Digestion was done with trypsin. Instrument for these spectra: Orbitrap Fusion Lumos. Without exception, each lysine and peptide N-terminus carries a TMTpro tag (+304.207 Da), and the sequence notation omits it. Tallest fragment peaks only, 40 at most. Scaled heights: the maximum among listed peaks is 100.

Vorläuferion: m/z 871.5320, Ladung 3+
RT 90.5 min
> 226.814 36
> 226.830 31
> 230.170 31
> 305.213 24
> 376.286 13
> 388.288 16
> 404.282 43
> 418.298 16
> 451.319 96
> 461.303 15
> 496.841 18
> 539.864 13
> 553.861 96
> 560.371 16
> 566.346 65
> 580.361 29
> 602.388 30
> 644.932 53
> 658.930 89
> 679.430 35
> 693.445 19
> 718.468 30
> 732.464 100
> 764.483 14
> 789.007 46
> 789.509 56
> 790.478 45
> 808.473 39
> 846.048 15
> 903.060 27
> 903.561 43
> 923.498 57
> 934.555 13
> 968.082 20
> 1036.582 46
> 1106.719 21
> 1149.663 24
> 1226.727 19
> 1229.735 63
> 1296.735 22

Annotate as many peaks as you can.
ion	m/z
y1	451.319
y2	566.346
y3	679.430
y4	808.473
y5	923.498
y6	1036.582
y7	1149.663
y8	1296.735
b1	404.282
b2	461.303
b3	560.371
b4^2	496.841
b5	1106.719
b5^2	553.861
b6^2	602.388
b7^2	658.930
b8^2	732.464
b9^2	789.007
b11^2	903.060
a1	376.286
intact tag	305.213
b9^2 isotope	789.509
b11^2 isotope	903.561

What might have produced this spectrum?
#1 VGVKNPLFLLDEIDK 99%

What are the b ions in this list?
b1, b2, b3, b4, b5, b6, b7, b8, b9 and b11.

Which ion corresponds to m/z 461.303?
The ion at m/z 461.303 is b2, corresponding to the first 2 residues (VG), charge 1+.